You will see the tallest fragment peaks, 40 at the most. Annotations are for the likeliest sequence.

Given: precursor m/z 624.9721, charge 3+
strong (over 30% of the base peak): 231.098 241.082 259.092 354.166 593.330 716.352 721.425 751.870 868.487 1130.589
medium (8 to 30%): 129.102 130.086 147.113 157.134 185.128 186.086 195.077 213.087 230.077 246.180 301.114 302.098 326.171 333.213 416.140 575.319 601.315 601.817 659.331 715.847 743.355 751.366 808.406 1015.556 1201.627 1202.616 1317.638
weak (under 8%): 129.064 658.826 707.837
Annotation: 147.11 = y1 | 246.18 = y2 | 333.21 = y3 | 593.33 = y5 | 721.43 = y6 | 868.49 = y7 | 1015.56 = y8 | 1130.59 = y9 | 1201.63 = y10 | 601.32 = y10^2 | 658.83 = y11^2 | 715.85 = y12^2 | 751.37 = y13^2 | 259.09 = b2 | 129.10 = y1-H2O | 130.09 = y1-NH3 | 575.32 = y5-H2O | 241.08 = b2-H2O | 354.17 = b3-H2O | 231.10 = a2 | 157.13 = int(LA-CO) | 185.13 = int(LA) | 186.09 = int(AN) | 230.08 = int(ND) | 301.11 = int(AND) | 302.10 = int(DAD) | 416.14 = int(NDAD)
Matches:
#1 EELANDADFFKPYSVK (prob. 99%)
Modified residues: none
Formula: C86H125N19O28
Bonds covered: 13 of 15
From protein: Thioredoxin domain-containing protein (SMACR_08463, A0A8S8ZHC2)
Taxon: Sordaria macrospora
Measured neutral mass: 1871.894 Da
Order not fixed by the main ion series: P12-Y13

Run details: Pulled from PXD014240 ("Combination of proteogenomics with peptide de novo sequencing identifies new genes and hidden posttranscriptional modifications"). The sample was obtained from Sordaria macrospora. Recorded for this sample: strain: R19027 (wild type); genotype: wild type; genome: PRJNA391581; material: mycelium; time: 7 days; medium: BMM liquid medium; method: trypsin digestion, pH 8. Peptides were produced with trypsin as the protease.